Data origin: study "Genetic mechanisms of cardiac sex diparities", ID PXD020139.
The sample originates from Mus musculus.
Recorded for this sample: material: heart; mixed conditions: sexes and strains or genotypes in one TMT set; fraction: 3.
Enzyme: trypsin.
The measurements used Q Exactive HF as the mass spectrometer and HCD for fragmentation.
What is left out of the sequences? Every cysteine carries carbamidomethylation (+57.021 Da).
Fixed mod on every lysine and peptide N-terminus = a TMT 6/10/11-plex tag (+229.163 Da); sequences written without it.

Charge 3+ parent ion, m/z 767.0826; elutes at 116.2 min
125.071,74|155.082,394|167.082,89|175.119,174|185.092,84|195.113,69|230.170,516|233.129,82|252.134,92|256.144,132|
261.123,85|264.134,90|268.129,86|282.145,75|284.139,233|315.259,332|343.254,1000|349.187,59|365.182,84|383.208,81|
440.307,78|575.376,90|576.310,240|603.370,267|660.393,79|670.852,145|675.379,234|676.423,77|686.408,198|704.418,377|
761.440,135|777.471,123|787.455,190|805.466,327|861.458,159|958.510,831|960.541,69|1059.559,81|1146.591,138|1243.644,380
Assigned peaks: 155.08 int PG, 167.08 int PS-H2O, 175.12 y1, 185.09 int PS, 195.11 int PP, 230.17 cleaved tag, 233.13 int PY-CO, 252.13 int PGP, 256.14 int PW-CO, 261.12 int PY, 264.13 int PPS-H2O, 282.15 int PPS, 284.14 int PW, 315.26 a1, 343.25 b1, 349.19 int PGPP, 383.21 int PWV, 440.31 b2, 575.38 a3, 576.31 y5, 603.37 b3, 670.85 y12(2+), 675.38 y6, 676.42 a4, 686.41 b4-H2O, 704.42 b4, 777.47 a5, 787.46 b5-H2O, 805.47 b5, 861.46 y7, 958.51 y8, 1059.56 y9, 1146.59 y10, 1243.64 y11
Candidate: LPYTTPGPPSTPWVSNVTR [99%]
Elemental formula: C103[13C]4H164N25[15N]O30
Monoisotopic mass: 2298.2211 Da
Precursor mass error: +2.1 ppm
Intensity explained: 93%
Bond coverage: 14 of 18
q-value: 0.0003
Neutral mass: 2298.226 Da
Order not fixed by the main ion series: P6-G7, S15-T18